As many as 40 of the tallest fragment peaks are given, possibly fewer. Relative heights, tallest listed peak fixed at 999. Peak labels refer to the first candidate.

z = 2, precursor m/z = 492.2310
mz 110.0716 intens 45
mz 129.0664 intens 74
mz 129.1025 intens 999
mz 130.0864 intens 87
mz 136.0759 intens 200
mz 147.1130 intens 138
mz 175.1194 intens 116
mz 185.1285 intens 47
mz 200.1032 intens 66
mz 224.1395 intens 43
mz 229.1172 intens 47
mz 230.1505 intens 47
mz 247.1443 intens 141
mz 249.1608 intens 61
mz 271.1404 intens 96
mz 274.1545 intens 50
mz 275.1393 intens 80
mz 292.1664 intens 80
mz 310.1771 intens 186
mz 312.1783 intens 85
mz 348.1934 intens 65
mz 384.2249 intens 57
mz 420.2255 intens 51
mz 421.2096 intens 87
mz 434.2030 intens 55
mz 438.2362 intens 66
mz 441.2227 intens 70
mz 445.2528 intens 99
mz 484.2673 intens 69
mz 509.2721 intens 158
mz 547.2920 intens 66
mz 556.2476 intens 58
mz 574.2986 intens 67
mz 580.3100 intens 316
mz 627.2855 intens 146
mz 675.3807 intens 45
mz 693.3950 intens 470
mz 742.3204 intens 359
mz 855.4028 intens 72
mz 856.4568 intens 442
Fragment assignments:
Imm-H	110.07
b2	129.07
y1	175.12
b3-H2O	224.14
y2	312.18
y3	441.22
y4	556.25
y5	627.29
y6	742.32
y7	855.40
ID: GALDADEHR [very strong, 99%]
Calculated mass: 982.4468 Da
Explained intensity: 19%
Bonds covered: 7 of 8
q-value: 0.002
Source protein: protein disulfide-isomerase (A0A8R1WL22)
Location: 78-86
Measured neutral mass: 982.447 Da

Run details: Organism(s): Bombyx mori. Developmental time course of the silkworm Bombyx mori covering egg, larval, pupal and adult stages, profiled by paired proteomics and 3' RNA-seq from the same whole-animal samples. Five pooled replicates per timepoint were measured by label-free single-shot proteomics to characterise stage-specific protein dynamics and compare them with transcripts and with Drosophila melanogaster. Sample conditions: material: whole animal; time: pupa, day 3 post-pupation; stage: pupa. Proteolytic enzyme: trypsin. Precursors were fragmented using HCD; instrument: Orbitrap Exploris 480.